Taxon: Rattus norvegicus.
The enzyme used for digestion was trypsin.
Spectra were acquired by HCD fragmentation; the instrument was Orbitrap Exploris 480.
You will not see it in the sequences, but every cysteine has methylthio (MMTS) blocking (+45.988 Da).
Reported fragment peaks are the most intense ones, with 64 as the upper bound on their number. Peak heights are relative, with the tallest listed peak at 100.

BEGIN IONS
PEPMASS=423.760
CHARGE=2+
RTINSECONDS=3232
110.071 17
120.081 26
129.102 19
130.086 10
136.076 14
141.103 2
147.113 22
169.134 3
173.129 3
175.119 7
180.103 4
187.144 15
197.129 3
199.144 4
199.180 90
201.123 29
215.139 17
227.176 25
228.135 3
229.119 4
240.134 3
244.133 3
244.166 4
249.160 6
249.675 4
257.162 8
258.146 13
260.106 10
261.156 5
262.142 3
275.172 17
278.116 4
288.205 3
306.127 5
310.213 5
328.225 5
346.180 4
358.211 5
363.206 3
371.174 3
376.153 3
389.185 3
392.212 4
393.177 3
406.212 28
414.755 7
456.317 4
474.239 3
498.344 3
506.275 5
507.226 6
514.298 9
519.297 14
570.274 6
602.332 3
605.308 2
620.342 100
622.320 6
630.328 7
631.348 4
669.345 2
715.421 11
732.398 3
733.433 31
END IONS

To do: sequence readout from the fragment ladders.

Precursor m/z 423.760 at 2+ works out to 845.505 Da neutral mass.

y series, reading in from the C-terminus, initial value water plus a proton (19.018):
y1 147.113: +128.095 = K
y2 275.172: +128.059 = Q
y3 406.212: +131.040 = M
y4 519.297: +113.085 = L/I
y5 620.342: +101.045 = T
y6 733.433: +113.091 = L/I
Remaining mass between the last y ion and MH+: 113.08 = L/I

b series, read from the N-terminus, starting from a proton (1.007):
b2 227.176: +226.169 = tentatively L/I + L/I
b3 328.225: +101.049 = T

Peptide match LLTLMQK; calc. mass 845.504 Da. The steps do not tell L from I, so the letters chosen there are not shown by the ladders.

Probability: 99%
Fragment annotation:
y1+ +K	147.11
y2+ +Q	275.17
y3+ +M	406.21
y4+ +L	519.30
y5+ +T	620.34
y6+ +L	733.43
b2+ +LL	227.18
b3+ +T	328.23
y1-H2O+	129.10
y1-NH3+	130.09
y2-H2O+	257.16
y2-NH3+	258.15
y3-NH3+	389.19
y5-H2O+	602.33
y6-H2O+	715.42
y6-H2O++	358.21
b3-H2O+	310.21
a2+	199.18
precursor-H2O++	414.76
internal-LT-CO	187.14
internal-LT-H2O	197.13
internal-LT	215.14
internal-MQ	260.11
internal-TLM	346.18
internal-TLMQ	474.24